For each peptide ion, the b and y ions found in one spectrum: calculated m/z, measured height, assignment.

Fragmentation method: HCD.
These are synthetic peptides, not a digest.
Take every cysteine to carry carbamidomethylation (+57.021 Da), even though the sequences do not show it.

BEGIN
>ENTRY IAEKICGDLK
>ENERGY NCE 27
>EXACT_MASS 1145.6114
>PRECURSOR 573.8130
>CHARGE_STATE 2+
(147.113; 30) [y1]
(185.128; 23) [b2]
(260.197; 100) [y2]
(314.171; 8) [b3]
(417.231; 6) [y7++]
(432.245; 7) [y4]
(442.266; 6) [b4]
(481.752; 32) [y8++]
(517.271; 57) [y9++]
(555.350; 9) [b5]
(592.276; 21) [y5]
(705.360; 32) [y6]
(715.381; 5) [b6]
(833.455; 15) [y7]
(887.429; 69) [b8]
(962.498; 30) [y8]
(1000.513; 12) [b9]
(1033.535; 12) [y9]
END

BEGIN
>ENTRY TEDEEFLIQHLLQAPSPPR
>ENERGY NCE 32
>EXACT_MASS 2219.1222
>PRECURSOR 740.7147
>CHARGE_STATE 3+
(175.119; 5) [y1]
(231.098; 63) [b2]
(272.172; 4) [y2]
(277.158; 15) [y5++]
(312.677; 1) [y6++]
(346.124; 32) [b3]
(369.224; 24) [y3]
(456.257; 10) [y4]
(475.167; 12) [b4]
(553.309; 100) [y5]
(558.320; 22) [y10++]
(604.210; 9) [b5]
(621.786; 8) [b10++]
(624.346; 53) [y6]
(678.891; 17) [y12++]
(735.433; 24) [y13++]
(751.278; 4) [b6]
(752.405; 50) [y7]
(808.967; 27) [y14++]
(864.362; 3) [b7]
(865.489; 58) [y8]
(873.489; 17) [y15++]
(938.010; 12) [y16++]
(978.573; 34) [y9]
(995.523; 55) [y17++]
(1060.045; 3) [y18++]
(1105.505; 2) [b9]
(1115.632; 39) [y10]
(1243.691; 32) [y11]
(1355.648; 2) [b11]
(1356.775; 13) [y12]
(1468.732; 3) [b12]
(1469.859; 3) [y13]
END

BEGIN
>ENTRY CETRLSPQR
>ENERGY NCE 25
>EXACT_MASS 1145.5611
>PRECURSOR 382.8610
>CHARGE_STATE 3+
(175.119; 10) [y1]
(200.619; 16) [y3++]
(244.135; 3) [y4++]
(274.118; 9) [b4++]
(290.081; 6) [b2]
(303.178; 7) [y2]
(330.660; 5) [b5++]
(374.176; 11) [b6++]
(378.727; 7) [y6++]
(400.230; 77) [y3]
(429.251; 100) [y7++]
(487.262; 15) [y4]
(493.773; 61) [y8++]
(547.229; 4) [b4]
(600.346; 5) [y5]
(660.313; 3) [b5]
(747.345; 3) [b6]
END

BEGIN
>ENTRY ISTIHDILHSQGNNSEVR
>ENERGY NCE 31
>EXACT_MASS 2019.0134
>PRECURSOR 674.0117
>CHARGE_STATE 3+
(175.119; 17) [y1]
(201.123; 17) [b2]
(274.187; 30) [y2]
(302.171; 9) [b3]
(403.230; 2) [y3]
(415.255; 2) [b4]
(452.218; 2) [y8++]
(490.262; 5) [y4]
(495.734; 3) [y9++]
(515.788; 9) [b9++]
(552.314; 6) [b5]
(559.304; 5) [b10++]
(564.263; 24) [y10++]
(604.305; 7) [y5]
(620.805; 8) [y11++]
(623.333; 3) [b11++]
(651.844; 2) [b12++]
(667.341; 14) [b6]
(677.347; 14) [y12++]
(708.865; 2) [b13++]
(718.348; 8) [y6]
(734.861; 41) [y13++]
(765.887; 2) [b14++]
(775.369; 44) [y7]
(780.425; 17) [b7]
(803.390; 100) [y14++]
(859.932; 22) [y15++]
(873.924; 5) [b16++]
(893.509; 14) [b8]
(903.428; 27) [y8]
(910.456; 22) [y16++]
(953.972; 29) [y17++]
(990.460; 58) [y9]
(1030.568; 3) [b9]
(1127.519; 25) [y10]
(1240.603; 11) [y11]
(1353.687; 5) [y12]
(1468.714; 3) [y13]
END

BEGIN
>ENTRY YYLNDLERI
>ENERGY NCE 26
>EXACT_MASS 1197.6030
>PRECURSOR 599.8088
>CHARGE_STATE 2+
(288.203; 5) [y2]
(327.134; 50) [b2]
(417.246; 7) [y3]
(436.745; 5) [y7++]
(440.218; 6) [b3]
(518.277; 4) [y8++]
(530.330; 10) [y4]
(534.261; 3) [b8++]
(554.261; 2) [b4]
(645.357; 14) [y5]
(669.288; 2) [b5]
(759.400; 54) [y6]
(872.484; 100) [y7]
(1035.547; 15) [y8]
END

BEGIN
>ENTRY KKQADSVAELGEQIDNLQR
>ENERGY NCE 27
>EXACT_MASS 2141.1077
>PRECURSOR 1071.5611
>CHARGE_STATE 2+
(530.305; 100) [y4]
(571.320; 100) [b5]
(757.420; 67) [b7]
(758.416; 33) [y6]
(828.457; 33) [b8]
(957.500; 67) [b9]
(1007.514; 67) [y18++]
(1070.584; 67) [b10]
(1185.622; 67) [y10]
(1314.665; 33) [y11]
(1385.702; 100) [y12]
(1571.802; 67) [y14]
(1612.818; 33) [b15]
END

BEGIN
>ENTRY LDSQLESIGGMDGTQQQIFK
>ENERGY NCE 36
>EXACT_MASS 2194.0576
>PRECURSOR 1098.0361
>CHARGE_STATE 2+
(147.113; 36) [y1]
(229.118; 100) [b2]
(294.181; 78) [y2]
(316.150; 39) [b3]
(407.265; 23) [y3]
(444.209; 77) [b4]
(535.324; 41) [y4]
(557.293; 39) [b5]
(663.382; 42) [y5]
(791.441; 19) [y6]
(949.510; 71) [y8]
(1064.537; 26) [y9]
(1252.599; 33) [y11]
(1309.620; 80) [y12]
(1422.705; 16) [y13]
(1509.737; 26) [y14]
END

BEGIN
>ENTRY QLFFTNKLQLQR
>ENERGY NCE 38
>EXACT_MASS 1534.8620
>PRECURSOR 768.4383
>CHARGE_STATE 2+
(175.119; 48) [y1]
(242.150; 64) [b2]
(303.178; 18) [y2]
(389.218; 41) [b3]
(393.253; 6) [y6++]
(416.262; 28) [y3]
(500.799; 7) [y8++]
(544.320; 48) [y4]
(574.333; 7) [y9++]
(647.867; 9) [y10++]
(657.404; 72) [y5]
(704.409; 2) [y11++]
(785.499; 34) [y6]
(879.472; 5) [b7]
(899.542; 62) [y7]
(992.556; 4) [b8]
(1000.590; 100) [y8]
(1147.658; 78) [y9]
(1294.727; 84) [y10]
(1407.811; 3) [y11]
END